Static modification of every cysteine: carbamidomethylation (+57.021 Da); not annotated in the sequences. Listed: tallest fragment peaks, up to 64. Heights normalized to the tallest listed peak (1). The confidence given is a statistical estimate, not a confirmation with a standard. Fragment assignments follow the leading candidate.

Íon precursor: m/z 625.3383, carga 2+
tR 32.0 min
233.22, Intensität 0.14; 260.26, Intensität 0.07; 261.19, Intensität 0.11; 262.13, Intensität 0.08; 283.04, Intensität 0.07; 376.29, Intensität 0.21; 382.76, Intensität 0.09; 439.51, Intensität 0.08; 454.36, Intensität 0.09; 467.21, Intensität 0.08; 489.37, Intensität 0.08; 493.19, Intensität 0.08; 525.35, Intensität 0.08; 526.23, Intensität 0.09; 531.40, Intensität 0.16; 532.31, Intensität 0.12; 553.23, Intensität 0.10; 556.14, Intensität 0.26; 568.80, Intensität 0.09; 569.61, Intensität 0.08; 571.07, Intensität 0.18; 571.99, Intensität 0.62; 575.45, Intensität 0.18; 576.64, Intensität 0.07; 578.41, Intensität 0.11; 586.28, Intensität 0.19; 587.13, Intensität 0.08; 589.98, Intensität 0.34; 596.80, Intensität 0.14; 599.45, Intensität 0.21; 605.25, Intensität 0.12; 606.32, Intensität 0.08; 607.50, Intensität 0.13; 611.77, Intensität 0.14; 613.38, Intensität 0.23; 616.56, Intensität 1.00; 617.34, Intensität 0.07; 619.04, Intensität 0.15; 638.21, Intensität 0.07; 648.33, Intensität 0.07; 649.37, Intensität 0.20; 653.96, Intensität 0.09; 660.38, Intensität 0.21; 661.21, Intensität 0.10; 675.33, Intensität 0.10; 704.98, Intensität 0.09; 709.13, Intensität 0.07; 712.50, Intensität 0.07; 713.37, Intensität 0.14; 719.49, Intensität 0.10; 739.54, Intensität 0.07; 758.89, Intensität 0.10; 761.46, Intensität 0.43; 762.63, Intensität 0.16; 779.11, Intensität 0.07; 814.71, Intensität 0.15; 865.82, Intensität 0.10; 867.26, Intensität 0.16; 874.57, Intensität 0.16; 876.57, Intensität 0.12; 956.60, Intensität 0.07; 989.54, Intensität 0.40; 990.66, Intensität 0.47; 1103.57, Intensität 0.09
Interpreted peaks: 233.22 a2, 260.26 y2, 261.19 b2, 376.29 b3, 489.37 b4, 531.40 y5, 616.56 p-H2O^2, 660.38 y6, 661.21 y6+i, 719.49 b6, 761.46 y7, 762.63 y7+i, 874.57 y8, 989.54 y9, 990.66 b9, 1103.57 b10
Rank 1: LFDLTEGDVIK
Estimated confidence: almost certain
Also possible: none
Modified residues: none | Elemental formula: C57H92N12O19 | Intensity explained: 39% | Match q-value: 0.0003 | Precursor neutral mass: 1248.662 Da

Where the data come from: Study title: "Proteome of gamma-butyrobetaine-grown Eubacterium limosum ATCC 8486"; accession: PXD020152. The sample was taken from Eubacterium limosum. Proteome of Eubacterium limosum grown on gamma-butyrobetaine to identify enzymes for its demethylation. Four biological replicate cultures were analyzed; comparison to lactate-grown cells comes from earlier datasets. Conditions of this sample: strain: ATCC 8486; genome: CP019962.1; material: cells; treatment: gamma-butyrobetaine as growth substrate; dose: 50 mM; medium: defined anaerobic low salt medium. Protein cleavage by trypsin. Mass spectrometer used: Orbitrap Fusion. Fragment masses are of low resolution, good to about 0.5 m/z.